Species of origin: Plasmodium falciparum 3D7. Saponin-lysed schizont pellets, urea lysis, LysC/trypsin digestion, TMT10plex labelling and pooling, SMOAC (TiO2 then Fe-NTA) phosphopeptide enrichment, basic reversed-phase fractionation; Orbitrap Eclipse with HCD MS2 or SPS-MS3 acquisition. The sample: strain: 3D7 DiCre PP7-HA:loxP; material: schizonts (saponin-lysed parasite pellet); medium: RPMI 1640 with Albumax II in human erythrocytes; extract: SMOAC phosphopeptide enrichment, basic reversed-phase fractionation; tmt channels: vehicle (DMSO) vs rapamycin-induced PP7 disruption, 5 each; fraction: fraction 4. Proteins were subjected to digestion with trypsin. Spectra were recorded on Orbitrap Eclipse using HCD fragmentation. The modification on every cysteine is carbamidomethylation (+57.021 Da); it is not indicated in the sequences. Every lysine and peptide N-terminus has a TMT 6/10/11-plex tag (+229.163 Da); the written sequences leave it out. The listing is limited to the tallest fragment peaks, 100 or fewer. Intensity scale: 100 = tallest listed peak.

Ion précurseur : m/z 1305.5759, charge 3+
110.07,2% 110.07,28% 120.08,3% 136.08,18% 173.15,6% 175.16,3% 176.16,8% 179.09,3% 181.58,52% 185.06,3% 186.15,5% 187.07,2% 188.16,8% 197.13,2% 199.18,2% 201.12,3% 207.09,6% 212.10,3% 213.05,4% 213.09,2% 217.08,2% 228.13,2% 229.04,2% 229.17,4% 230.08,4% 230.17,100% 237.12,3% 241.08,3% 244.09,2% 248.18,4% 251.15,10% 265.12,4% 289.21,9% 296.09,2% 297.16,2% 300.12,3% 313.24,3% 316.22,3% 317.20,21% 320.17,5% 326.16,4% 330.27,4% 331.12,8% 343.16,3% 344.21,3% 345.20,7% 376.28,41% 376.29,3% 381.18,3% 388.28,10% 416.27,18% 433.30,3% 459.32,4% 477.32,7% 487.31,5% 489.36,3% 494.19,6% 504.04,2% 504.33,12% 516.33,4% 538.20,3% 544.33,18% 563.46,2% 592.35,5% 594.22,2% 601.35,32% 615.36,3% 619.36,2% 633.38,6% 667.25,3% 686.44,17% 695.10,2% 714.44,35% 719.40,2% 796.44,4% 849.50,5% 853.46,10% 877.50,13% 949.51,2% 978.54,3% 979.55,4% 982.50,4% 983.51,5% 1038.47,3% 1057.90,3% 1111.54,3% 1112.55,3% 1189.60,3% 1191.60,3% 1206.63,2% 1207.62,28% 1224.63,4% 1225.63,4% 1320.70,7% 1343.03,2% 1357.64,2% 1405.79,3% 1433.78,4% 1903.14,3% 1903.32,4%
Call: SVQGIYTNDIILHS[Phospho]FS[Phospho]DES[Phospho]DLEEGYEQK
Confidence: 0.90
Monoisotopic mass: 3913.7031 Da
Precursor error: +0.7 ppm
Matched intensity: 69%
Backbone bonds with an ion: 18 of 27
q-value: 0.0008
Annotated peaks: imm H (110.07) | imm F (120.08) | imm Y (136.08) | internal EG (187.07) | internal VQ (228.13) | internal ND (230.08) | tag ion (230.17) | internal YT-CO (237.12) | internal LH (251.15) | internal YT (265.12) | a1 (289.21) | b1 (317.20) | internal TND (331.12) | internal NDI (343.16) | y1 (376.28) | a2 (388.28) | b2 (416.27) | y2-NH3 (487.31) | internal YTND (494.19) | y2 (504.33) | a3 (516.33) | b3 (544.33) | b4 (601.35) | y3-H2O (615.36) | y3 (633.38) | a5 (686.44) | b5 (714.44) | y4 (796.44) | a6 (849.50) | y5 (853.46) | b6 (877.50) | b7 (978.54) | b7 iso1 (979.55) | y6 (982.50) | y6 iso1 (983.51) | y7 (1111.54) | y7 iso1 (1112.55) | b9-H2O (1189.60) | y8-H2O (1206.63) | b9 (1207.62) | y8 (1224.63) | y8 iso1 (1225.63) | b10 (1320.70) | a11 (1405.79) | b11 (1433.78)